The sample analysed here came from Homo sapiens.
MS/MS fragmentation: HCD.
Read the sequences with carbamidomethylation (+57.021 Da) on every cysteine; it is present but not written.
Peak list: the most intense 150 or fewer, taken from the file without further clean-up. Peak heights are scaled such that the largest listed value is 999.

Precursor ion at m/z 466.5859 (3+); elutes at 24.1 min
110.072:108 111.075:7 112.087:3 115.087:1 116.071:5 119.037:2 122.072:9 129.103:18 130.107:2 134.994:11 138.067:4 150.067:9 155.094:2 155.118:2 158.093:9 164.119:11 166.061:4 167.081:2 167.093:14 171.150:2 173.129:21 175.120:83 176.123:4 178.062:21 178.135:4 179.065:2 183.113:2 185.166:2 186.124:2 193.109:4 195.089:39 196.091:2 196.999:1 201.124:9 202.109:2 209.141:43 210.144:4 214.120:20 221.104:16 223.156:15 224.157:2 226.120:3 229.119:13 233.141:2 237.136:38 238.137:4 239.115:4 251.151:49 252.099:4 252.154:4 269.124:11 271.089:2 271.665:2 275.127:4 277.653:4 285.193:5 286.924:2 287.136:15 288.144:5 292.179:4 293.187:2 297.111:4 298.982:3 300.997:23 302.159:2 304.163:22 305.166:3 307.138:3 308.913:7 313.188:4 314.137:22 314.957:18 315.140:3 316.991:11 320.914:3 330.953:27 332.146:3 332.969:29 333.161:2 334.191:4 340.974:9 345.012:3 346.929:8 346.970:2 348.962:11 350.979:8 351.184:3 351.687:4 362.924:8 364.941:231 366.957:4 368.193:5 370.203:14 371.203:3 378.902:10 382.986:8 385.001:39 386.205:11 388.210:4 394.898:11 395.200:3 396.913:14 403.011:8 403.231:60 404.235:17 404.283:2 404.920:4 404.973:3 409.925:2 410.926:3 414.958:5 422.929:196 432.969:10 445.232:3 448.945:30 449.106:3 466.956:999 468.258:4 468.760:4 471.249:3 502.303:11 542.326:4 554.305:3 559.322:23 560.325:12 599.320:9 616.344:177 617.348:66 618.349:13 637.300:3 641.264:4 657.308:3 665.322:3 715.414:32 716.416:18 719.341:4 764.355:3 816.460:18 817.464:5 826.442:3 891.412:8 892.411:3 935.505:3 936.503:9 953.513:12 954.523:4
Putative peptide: GHHLHTVGGVVER (99%)
PTMs: none | Elemental formula: C60H96N22O17 | Calculated monoisotopic mass: 1396.7324 Da | Error: +2.5 ppm | Intensity explained: 28% | Backbone bonds with an ion: 11 of 12 | Taxon: Homo sapiens | Measured neutral mass: 1396.736 Da | Stretches of unproven order: G1-H2
Matched peaks: 616.344 y6, 110.072 imm(H), 175.120 y1, 617.348 y6+i, 403.231 y3, 195.089 b2, 715.414 y7, 559.322 y5, 304.163 y2, 314.137 b3-H2O, 214.120 internal VGG, 716.416 y7+i, 816.460 y8, 404.235 y3+i, 287.136 y2-NH3, 167.093 a2, 618.349 y6+2i, 953.513 y9, 560.325 y5+i, 502.303 y4, 386.205 y3-NH3, 158.093 y1-NH3, 599.320 y6-NH3, 111.075 imm(H)+i, 817.464 y8+i, 176.123 y1+i, 468.258 y9-H2O²⁺, 313.188 internal VGGV, 388.210 internal HHL, 468.760 y9-H2O²⁺+i, 954.523 y9+i, 445.232 b4, 305.166 y2+i, 112.087 imm(R-NH3), 332.146 b3, 935.505 y9-H2O, 315.140 b3-H2O+i, 196.091 b2+i